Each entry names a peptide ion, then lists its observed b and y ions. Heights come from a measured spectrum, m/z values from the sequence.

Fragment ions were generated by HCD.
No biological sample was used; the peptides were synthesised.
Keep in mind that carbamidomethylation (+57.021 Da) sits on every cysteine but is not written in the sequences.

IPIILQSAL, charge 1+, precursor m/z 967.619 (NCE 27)
{211.144, 240} [b2]
{290.171, 30} [y3]
{324.228, 769} [b3]
{418.230, 90} [y4]
{437.312, 999} [b4]
{531.314, 120} [y5]
{550.396, 480} [b5]
{644.398, 60} [y6]
{678.455, 549} [b6]
{765.487, 280} [b7]
{836.524, 240} [b8]
{854.535, 120} [y8]

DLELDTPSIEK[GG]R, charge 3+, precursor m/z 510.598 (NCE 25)
{175.119, 40} [y1]
{229.118, 659} [b2]
{273.653, 10} [y3²⁺]
{330.195, 20} [y4²⁺]
{358.161, 360} [b3]
{373.711, 10} [y5²⁺]
{417.257, 120} [y2]
{422.238, 999} [y6²⁺]
{471.245, 50} [b4]
{472.762, 370} [y7²⁺]
{530.275, 190} [y8²⁺]
{546.299, 320} [y3]
{586.272, 30} [b5]
{586.817, 410} [y9²⁺]
{651.338, 769} [y10²⁺]
{659.383, 150} [y4]
{687.320, 80} [b6]
{707.880, 10} [y11²⁺]
{746.416, 180} [y5]
{843.468, 739} [y6]
{871.404, 20} [b8]
{944.516, 90} [y7]
{1059.543, 110} [y8]

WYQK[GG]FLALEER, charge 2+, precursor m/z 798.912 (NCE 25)
{175.119, 130} [y1]
{304.162, 280} [y2]
{350.150, 240} [b2]
{433.204, 420} [y3]
{434.211, 40} [b5²⁺]
{478.208, 220} [b3]
{546.288, 420} [y4]
{560.311, 40} [y8²⁺]
{617.325, 869} [y5]
{624.341, 809} [y9²⁺]
{705.872, 529} [y10²⁺]
{720.346, 300} [b4]
{730.409, 559} [y6]
{867.415, 210} [b5]
{877.478, 999} [y7]
{980.499, 380} [b6]
{1051.536, 210} [b7]
{1119.616, 639} [y8]
{1164.620, 220} [b8]
{1247.674, 589} [y9]
{1293.663, 130} [b9]
{1410.738, 90} [y10]
{1422.705, 70} [b10]

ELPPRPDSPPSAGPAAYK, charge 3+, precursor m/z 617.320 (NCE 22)
{243.134, 169} [b2]
{431.227, 34} [y9²⁺]
{479.753, 339} [y10²⁺]
{495.256, 34} [b9²⁺]
{523.269, 34} [y11²⁺]
{549.303, 34} [y5]
{606.325, 85} [y6]
{629.309, 17} [y13²⁺]
{677.362, 51} [y7]
{755.886, 169} [y15²⁺]
{764.394, 85} [y8]
{804.412, 999} [y16²⁺]
{805.420, 220} [b7]
{861.446, 220} [y9]
{892.452, 34} [b8]

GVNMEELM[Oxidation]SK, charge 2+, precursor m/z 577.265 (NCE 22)
{147.113, 80} [y1]
{157.097, 370} [b2]
{234.145, 170} [y2]
{271.140, 440} [b3]
{381.180, 160} [y3]
{402.181, 120} [b4]
{442.199, 80} [y7²⁺]
{494.264, 210} [y4]
{499.220, 969} [y8²⁺]
{623.307, 420} [y5]
{752.349, 999} [y6]
{883.390, 589} [y7]
{997.433, 649} [y8]

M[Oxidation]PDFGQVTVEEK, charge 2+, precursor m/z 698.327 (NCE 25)
{147.113, 260} [y1]
{245.095, 460} [b2]
{276.155, 410} [y2]
{360.122, 180} [b3]
{405.198, 450} [y3]
{504.266, 300} [y4]
{507.191, 450} [b4]
{564.212, 40} [b5]
{576.283, 30} [y10²⁺]
{605.314, 719} [y5]
{624.809, 519} [y11²⁺]
{692.271, 100} [b6]
{704.383, 460} [y6]
{791.339, 190} [b7]
{832.441, 130} [y7]
{889.463, 999} [y8]
{892.387, 110} [b8]
{991.455, 90} [b9]
{1036.531, 609} [y9]
{1120.498, 150} [b10]
{1151.558, 559} [y10]
{1248.611, 210} [y11]

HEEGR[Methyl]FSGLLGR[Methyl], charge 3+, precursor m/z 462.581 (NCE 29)
{189.135, 40} [y1]
{246.156, 10} [y2]
{267.109, 120} [b2]
{312.148, 20} [b5²⁺]
{359.240, 30} [y3]
{457.709, 10} [b8²⁺]
{495.796, 140} [y9²⁺]
{514.251, 30} [b9²⁺]
{529.346, 40} [y5]
{560.317, 539} [y10²⁺]
{570.793, 10} [b10²⁺]
{599.304, 10} [b11²⁺]
{624.838, 999} [y11²⁺]
{763.446, 40} [y7]

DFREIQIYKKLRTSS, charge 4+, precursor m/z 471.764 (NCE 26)
{106.050, 50} [y1]
{263.103, 50} [b2]
{274.627, 70} [b4²⁺]
{328.194, 10} [y8³⁺]
{331.169, 50} [b5²⁺]
{346.208, 20} [y6²⁺]
{365.889, 40} [y9³⁺]
{395.198, 120} [b6²⁺]
{408.575, 40} [y10³⁺]
{410.256, 90} [y7²⁺]
{419.204, 30} [b3]
{441.247, 20} [b10³⁺]
{446.270, 60} [y11³⁺]
{451.740, 10} [b7²⁺]
{491.788, 490} [y8²⁺]
{541.318, 519} [y13³⁺]
{548.246, 320} [b4]
{548.330, 999} [y9²⁺]
{563.315, 80} [y5]
{590.340, 130} [y14³⁺]
{593.669, 180} [b14³⁺]
{612.359, 629} [y10²⁺]
{661.330, 240} [b5]
{668.901, 30} [y11²⁺]
{691.410, 90} [y6]
{789.389, 90} [b6]
{819.505, 40} [y7]
{982.568, 20} [y8]

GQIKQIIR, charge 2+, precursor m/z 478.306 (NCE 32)
{175.119, 230} [y1]
{186.087, 899} [b2]
{288.203, 100} [y2]
{299.171, 70} [b3]
{329.224, 140} [y5²⁺]
{385.766, 110} [y6²⁺]
{401.287, 190} [y3]
{529.346, 729} [y4]
{555.325, 40} [b5]
{657.441, 999} [y5]
{668.409, 60} [b6]
{770.525, 669} [y6]
{781.493, 20} [b7]

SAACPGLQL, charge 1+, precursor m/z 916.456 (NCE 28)
{230.114, 30} [b3]
{260.160, 60} [y2]
{373.245, 20} [y3]
{390.144, 70} [b4]
{527.319, 999} [y5]
{544.218, 40} [b6]
{657.302, 120} [b7]
{687.349, 110} [y6]
{785.361, 60} [b8]